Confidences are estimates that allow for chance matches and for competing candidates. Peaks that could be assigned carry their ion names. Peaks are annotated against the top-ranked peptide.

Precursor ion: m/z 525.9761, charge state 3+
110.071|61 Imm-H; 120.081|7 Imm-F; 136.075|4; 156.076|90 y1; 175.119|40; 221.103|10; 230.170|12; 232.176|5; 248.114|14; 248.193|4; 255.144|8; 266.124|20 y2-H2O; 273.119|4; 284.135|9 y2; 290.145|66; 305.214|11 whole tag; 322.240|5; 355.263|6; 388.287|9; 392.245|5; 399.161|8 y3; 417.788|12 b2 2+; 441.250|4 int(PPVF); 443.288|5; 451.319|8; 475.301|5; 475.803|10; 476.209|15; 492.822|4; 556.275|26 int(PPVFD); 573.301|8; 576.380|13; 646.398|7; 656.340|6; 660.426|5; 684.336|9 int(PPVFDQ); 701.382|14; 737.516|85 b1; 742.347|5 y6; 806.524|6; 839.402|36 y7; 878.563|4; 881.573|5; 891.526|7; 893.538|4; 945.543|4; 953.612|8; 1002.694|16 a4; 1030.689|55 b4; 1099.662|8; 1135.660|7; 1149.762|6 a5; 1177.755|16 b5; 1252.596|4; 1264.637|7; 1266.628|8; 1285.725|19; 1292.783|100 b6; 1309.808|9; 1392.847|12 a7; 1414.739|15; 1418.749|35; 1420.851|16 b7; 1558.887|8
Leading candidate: (tmtpro)-K(tmtpro)PPVFDQH (high, 98%)
Mods: a TMTpro tag on the N-terminus and a TMTpro tag on K1 | Precursor mass error: -0.1 ppm | Backbone bonds with an ion: 6 of 7 | Measured neutral mass: 1574.906 Da | Termini: one end was not made by the enzyme | Stretches of unproven order: P3-V4

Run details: Sample origin: Mus musculus. Experimental condition: strain: C57BL/6J; genotype: wild type; mixed in run: ages 6, 15, 24 and 30 months. Digestion was done with trypsin. Data acquired on Orbitrap Fusion Lumos.